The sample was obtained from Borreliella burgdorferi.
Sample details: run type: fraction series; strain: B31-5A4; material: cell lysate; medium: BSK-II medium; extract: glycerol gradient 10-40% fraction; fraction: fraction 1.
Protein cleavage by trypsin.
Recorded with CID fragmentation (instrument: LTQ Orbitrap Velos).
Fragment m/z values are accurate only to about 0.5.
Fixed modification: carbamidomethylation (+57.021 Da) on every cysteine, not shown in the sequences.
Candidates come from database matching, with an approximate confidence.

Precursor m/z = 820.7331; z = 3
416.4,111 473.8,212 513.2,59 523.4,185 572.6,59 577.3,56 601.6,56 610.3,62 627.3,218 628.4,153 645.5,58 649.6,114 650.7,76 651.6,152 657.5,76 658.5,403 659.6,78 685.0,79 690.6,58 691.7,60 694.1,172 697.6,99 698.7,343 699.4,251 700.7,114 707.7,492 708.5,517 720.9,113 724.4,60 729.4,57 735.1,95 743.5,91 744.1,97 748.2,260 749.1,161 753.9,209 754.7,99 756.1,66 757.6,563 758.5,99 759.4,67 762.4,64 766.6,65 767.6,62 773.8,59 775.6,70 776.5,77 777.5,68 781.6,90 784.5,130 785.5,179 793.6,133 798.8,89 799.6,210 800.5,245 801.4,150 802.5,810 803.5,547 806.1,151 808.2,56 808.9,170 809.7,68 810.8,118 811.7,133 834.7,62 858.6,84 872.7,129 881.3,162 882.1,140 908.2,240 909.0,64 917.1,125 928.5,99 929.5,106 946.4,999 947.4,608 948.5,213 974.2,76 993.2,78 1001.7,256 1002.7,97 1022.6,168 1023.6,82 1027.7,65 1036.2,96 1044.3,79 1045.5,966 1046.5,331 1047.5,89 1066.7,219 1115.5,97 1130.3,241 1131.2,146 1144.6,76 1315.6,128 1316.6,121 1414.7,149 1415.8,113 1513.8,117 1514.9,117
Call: SLGISPFHEFAEVVFTAN(-nh3)DSGPR
Est. probability: 70%
Precursor neutral mass: 2459.177 Da
Fragment annotation: {"416.4": "y4+", "513.2": "y5-H2O+", "610.3": "y6-H2O+", "649.6": "b12-H2O++", "658.5": "b12++", "697.6": "y19+++", "707.7": "b13++", "757.6": "b14++", "800.5": "y8+", "801.4": "y8+ isotope", "802.5": "y15-H2O++", "811.7": "y15++", "872.7": "b16-H2O++", "908.2": "b17-H2O++", "917.1": "b17++", "929.5": "y9-H2O+", "1045.5": "y19++", "1066.7": "b20++", "1115.5": "b10+", "1315.6": "b12+", "1316.6": "b12+ isotope", "1414.7": "b13+", "1415.8": "b13+ isotope", "1513.8": "b14+", "1514.9": "b14+ isotope"}